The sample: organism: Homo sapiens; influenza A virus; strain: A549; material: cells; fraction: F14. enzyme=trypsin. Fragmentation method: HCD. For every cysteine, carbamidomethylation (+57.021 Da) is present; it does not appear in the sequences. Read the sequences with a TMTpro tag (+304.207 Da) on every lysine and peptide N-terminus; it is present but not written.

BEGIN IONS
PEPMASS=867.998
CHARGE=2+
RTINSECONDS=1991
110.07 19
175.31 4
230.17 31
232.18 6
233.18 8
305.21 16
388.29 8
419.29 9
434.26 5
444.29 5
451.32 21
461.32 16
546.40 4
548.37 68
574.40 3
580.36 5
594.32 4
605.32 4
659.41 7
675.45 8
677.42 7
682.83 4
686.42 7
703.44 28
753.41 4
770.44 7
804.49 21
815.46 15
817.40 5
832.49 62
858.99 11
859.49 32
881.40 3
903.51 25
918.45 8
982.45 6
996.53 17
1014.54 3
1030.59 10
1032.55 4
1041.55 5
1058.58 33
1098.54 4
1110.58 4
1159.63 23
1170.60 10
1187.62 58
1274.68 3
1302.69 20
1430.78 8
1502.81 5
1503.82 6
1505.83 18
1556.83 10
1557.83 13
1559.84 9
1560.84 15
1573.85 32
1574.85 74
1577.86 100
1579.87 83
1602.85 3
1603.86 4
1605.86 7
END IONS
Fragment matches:
whole tag 305.21
y1 451.32
b1 461.32
a2 546.40
y2 548.37
b2 574.40
b7 2+ 594.32
y3-H2O 659.41
a3 675.45
y3 677.42
b3-NH3 686.42
b3 703.44
a4 804.49
b4-NH3 815.46
b4 832.49
parent-H2O 2+ 858.99
parent-NH3 2+ 859.49
y5 903.51
y6-H2O 1014.54
a6 1030.59
y6 1032.55
b6-NH3 1041.55
b6 1058.58
a7 1159.63
b7-NH3 1170.60
b7 1187.62
y8 1274.68
Sequences that fit:
1. RLEEPEEPK (0.99)
Modified residues: only the fixed ones | Formula: C64[13C]14H129N15[15N]4O24 | Explained intensity: 47% | Species: Homo sapiens | Stretches of unproven order: P5-E6